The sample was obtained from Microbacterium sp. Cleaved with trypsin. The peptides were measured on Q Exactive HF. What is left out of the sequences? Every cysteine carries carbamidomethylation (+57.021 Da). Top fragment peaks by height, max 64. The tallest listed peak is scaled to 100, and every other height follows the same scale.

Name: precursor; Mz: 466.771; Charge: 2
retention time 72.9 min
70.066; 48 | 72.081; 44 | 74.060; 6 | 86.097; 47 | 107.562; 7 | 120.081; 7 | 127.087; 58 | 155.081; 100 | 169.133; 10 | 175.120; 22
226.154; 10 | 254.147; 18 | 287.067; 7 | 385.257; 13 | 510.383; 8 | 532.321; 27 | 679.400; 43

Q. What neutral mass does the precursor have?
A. Take the m/z, subtract 1.00728, multiply what remains by 2, and you get 931.527 Da.

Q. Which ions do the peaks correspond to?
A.
P immonium	70.066
V immonium	72.081
L/I immonium	86.097
F immonium	120.081
a2	127.087
b2	155.081
y1	175.120
a3	226.154
b3	254.147
y3	385.257
y4	532.321
y5	679.400

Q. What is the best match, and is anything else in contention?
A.
  GPVFFPLR (0.99)